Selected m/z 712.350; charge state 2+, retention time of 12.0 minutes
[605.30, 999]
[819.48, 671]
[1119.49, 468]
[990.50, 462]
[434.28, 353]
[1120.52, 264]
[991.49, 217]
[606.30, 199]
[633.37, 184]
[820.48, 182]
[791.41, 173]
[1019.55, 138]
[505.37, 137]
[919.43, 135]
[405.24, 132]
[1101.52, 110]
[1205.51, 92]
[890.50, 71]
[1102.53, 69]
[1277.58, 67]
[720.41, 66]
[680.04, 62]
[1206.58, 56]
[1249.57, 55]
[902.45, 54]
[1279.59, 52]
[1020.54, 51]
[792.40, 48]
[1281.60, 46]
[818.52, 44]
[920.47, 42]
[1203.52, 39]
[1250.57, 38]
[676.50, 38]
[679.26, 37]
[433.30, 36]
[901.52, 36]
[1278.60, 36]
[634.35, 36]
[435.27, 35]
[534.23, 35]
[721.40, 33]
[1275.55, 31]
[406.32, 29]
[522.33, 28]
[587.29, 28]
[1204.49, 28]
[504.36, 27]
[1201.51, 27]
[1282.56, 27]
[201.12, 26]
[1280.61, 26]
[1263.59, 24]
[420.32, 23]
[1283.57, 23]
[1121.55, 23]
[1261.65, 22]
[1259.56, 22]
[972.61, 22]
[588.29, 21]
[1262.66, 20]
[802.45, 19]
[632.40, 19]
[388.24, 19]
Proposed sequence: [iTRAQ8plex]-EAQADAETER
Probability: 99%
Modifications: an iTRAQ 8-plex tag on the N-terminus; Formula: C50[13C]7H94N17[15N]O24; Calculated monoisotopic mass: 1422.6894 Da; Share of listed intensity explained: 71%; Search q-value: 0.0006; Protein match: 1-phosphatidylinositol 4,5-bisphosphate phosphodiesterase beta-3 (Plcb3, Q99JE6); Location: 1047-1056; Measured neutral mass: 1422.685 Da; Order taken from the database: T8-E9
Assignments: y3-NH3 388.24 | y3 405.24 | b1 434.28 | b1 isotope 435.27 | b2 505.37 | y4 534.23 | y5-H2O 587.29 | y5 605.30 | y5 isotope 606.30 | b3 633.37 | b3 isotope 634.35 | a4 676.50 | y6 720.41 | y6 isotope 721.40 | y7 791.41 | y7 isotope 792.40 | b5-NH3 802.45 | b5 819.48 | b5 isotope 820.48 | b6 890.50 | y8-H2O 901.52 | y8-NH3 902.45 | y8 919.43 | y8 isotope 920.47 | y9 990.50 | y9 isotope 991.49 | b7 1019.55 | b7 isotope 1020.54 | b9 1249.57 | b9 isotope 1250.57

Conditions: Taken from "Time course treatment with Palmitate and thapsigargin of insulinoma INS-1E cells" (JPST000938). Material from Rattus rattus was analysed. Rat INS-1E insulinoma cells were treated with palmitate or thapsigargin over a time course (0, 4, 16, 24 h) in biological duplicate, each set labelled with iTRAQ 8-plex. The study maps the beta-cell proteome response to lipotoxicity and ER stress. Sample conditions: material: INS-1E insulinoma cells; strain: INS-1E. The protease used was trypsin. Run on LTQ Orbitrap Velos, fragmented with CID. Fragment masses are of low resolution, good to about 0.5 m/z.